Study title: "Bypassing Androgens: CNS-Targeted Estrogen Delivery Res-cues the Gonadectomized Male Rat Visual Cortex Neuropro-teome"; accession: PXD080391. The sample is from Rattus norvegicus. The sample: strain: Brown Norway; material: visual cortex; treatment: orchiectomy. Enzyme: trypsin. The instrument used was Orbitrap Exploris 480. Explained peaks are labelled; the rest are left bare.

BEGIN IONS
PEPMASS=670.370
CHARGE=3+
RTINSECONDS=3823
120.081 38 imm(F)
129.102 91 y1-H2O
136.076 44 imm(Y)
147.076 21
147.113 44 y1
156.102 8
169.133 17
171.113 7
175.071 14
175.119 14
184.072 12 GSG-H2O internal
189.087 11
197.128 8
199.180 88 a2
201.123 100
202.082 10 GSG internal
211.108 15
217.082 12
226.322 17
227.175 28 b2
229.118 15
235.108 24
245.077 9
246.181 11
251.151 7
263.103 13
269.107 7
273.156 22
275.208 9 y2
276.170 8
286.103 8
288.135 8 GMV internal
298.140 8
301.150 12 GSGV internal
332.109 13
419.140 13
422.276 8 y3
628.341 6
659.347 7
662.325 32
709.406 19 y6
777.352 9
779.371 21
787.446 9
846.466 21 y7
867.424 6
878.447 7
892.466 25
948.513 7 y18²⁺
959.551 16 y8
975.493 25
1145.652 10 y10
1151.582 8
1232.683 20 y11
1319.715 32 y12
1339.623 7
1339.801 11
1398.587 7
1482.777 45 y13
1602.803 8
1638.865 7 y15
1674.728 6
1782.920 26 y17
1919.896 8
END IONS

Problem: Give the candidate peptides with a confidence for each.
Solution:
1. ILGSGVYSSSVLHGMVFKK [high, 99%]